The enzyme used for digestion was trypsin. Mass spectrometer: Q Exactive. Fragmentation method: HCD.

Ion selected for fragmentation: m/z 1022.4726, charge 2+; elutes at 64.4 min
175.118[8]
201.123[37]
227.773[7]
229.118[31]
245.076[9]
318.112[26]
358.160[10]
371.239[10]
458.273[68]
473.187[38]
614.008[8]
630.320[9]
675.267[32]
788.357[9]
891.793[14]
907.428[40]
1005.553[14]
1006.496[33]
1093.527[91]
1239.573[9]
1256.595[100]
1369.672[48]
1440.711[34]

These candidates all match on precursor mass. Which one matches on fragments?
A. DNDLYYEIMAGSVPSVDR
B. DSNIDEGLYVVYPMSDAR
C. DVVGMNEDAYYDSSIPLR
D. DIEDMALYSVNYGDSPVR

D, sequence DIEDMALYSVNYGDSPVR. Ion matches (b and y): 1 for A, 1 for B, 1 for C and 15 for D.

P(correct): 0.99
Peak labels: 175.118 [y1]; 371.239 [y3]; 458.273 [y4]; 630.320 [y6]; 907.428 [y8]; 1006.496 [y9]; 1093.527 [y10]; 1256.595 [y11]; 1369.672 [y12]; 1440.711 [y13]; 229.118 [b2]; 358.160 [b3]; 473.187 [b4]; 675.267 [b6]; 788.357 [b7]; 1239.573 [y11-NH3]; 201.123 [a2]; 245.076 [internal ED]; 318.112 [internal DMA]